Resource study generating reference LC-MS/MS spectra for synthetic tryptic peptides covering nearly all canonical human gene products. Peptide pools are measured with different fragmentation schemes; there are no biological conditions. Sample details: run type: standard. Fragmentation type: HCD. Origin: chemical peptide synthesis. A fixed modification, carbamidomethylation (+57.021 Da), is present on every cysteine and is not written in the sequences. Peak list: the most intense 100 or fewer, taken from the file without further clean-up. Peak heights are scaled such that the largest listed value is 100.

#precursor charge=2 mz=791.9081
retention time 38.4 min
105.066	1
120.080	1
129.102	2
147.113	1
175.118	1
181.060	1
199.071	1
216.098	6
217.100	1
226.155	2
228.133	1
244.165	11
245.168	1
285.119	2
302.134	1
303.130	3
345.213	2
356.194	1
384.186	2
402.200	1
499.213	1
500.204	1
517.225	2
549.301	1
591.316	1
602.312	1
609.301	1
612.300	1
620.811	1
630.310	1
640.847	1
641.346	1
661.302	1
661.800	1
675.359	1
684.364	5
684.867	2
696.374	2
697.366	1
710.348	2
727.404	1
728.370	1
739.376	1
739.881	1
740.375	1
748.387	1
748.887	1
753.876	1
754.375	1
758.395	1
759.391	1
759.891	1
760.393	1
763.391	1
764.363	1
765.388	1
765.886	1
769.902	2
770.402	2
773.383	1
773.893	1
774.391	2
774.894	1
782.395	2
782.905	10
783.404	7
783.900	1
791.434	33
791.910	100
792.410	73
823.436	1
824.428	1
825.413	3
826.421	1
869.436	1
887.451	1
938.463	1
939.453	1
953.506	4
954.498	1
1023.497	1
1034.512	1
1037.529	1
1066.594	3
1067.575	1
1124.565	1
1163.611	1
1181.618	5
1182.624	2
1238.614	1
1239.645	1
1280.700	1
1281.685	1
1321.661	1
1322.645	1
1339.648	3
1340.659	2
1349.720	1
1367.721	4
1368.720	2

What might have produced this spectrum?
1. SQSVDLKEFGFTPK (99%)

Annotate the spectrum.
imm(F) at 120.080; y1-H2O at 129.102; y1 at 147.113; b2-NH3 at 199.071; b2 at 216.098; b2 iso1 at 217.100; y2-H2O at 226.155; y2 at 244.165; y2 iso1 at 245.168; b3-H2O at 285.119; internal SVD at 302.134; b3 at 303.130; y3 at 345.213; b4-H2O at 384.186; b4 at 402.200; b5-H2O at 499.213; b5-NH3 at 500.204; b5 at 517.225; y5 at 549.301; y10^2 at 591.316; a6 at 602.312; b6-H2O at 612.300; b6 at 630.310; y11^2 at 640.847; y11^2 iso1 at 641.346; y12-H2O^2 at 675.359; y12^2 at 684.364; y12^2 iso1 at 684.867; y6 at 696.374; b13-NH3^2 at 710.348; y13-H2O^2 at 739.376; y13-NH3^2 at 739.881; y13^2 at 748.387; y13^2 iso1 at 748.887; b7 at 758.395; precursor-H2O^2 at 782.905; precursor-H2O^2 iso1 at 783.404; precursor-H2O^2 iso2 at 783.900; precursor^2 at 791.910; precursor^2 iso1 at 792.410; y7 at 825.413; y7 iso1 at 826.421; b8-H2O at 869.436; b8 at 887.451; y8 at 953.506; b9 at 1034.512; y9 at 1066.594; y10-H2O at 1163.611; y10 at 1181.618; y10 iso1 at 1182.624; b11 at 1238.614; y11 at 1280.700; b12-H2O at 1321.661; b12-NH3 at 1322.645; b12 at 1339.648; b12 iso1 at 1340.659; y12-H2O at 1349.720; y12 at 1367.721; y12 iso1 at 1368.720